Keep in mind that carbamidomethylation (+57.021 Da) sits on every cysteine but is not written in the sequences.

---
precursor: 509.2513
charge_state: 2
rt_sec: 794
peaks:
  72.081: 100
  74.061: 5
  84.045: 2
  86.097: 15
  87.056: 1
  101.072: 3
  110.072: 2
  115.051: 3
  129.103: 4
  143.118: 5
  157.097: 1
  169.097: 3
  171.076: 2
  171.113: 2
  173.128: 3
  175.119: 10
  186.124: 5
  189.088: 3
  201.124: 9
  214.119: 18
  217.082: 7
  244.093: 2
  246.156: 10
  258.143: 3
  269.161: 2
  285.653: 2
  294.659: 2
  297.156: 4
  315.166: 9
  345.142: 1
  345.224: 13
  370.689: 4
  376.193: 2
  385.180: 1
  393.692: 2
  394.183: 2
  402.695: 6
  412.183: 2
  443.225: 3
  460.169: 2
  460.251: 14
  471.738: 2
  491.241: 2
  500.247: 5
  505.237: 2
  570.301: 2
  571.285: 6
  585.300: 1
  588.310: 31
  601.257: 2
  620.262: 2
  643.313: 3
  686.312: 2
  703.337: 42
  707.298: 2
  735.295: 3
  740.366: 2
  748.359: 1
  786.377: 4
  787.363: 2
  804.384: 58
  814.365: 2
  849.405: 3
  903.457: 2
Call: GGVTDQDVAR
Confidence in the match: very strong, 99%
Modified residues: none
Elemental formula: C40H68N14O17
Calculated monoisotopic mass: 1016.4887 Da
Error: -0.6 ppm
Matched intensity: 88%
Bonds covered: 8 of 9
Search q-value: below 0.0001
Protein match: Cytochrome b-c1 complex subunit 2, mitochondrial (NEZAVI_LOCUS8330, A0A9P0HBH9)
Neutral mass: 1016.488 Da
Stretches of unproven order: none
Peak annotations: 175.119 y1, 246.156 y2, 345.224 y3, 460.251 y4, 588.310 y5, 294.659 y5^2, 703.337 y6, 804.384 y7, 402.695 y7^2, 903.457 y8, 115.051 b2, 214.119 b3, 315.166 b4, 443.225 y4-17, 570.301 y5-18, 571.285 y5-17, 285.653 y5-18^2, 686.312 y6-17, 786.377 y7-18, 787.363 y7-17, 393.692 y7-18^2, 394.183 y7-17^2, 471.738 y9-18^2, 297.156 b4-18, 412.183 b5-18, 87.056 a2, 186.124 a3, 500.247 precursor-18^2, 129.103 int GV-28, 143.118 int VA-28, 157.097 int GV, 171.113 int VA, 173.128 int VT-28, 189.088 int TD-28, 201.124 int VT, 217.082 int TD, 244.093 int DQ, 258.143 int GVT, 345.142 int TDQ, 460.169 int TDQD, 72.081 V immonium, 74.061 T immonium, 84.045 Q-17 immonium, 101.072 Q immonium
Likely also present: IPDHETVDDESNR, 3+, precursor 509.56. Ions: 376.193 y3, 505.237 y4, 620.262 y5, 735.295 y6

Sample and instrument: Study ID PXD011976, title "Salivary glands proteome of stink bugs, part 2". Species of origin: Nezara viridula. Recorded for this sample: material: salivary glands; sex and stage: mature female; extract: soluble protein extract, trypsin digest. The protease used was trypsin. The spectra were recorded on Q Exactive Plus.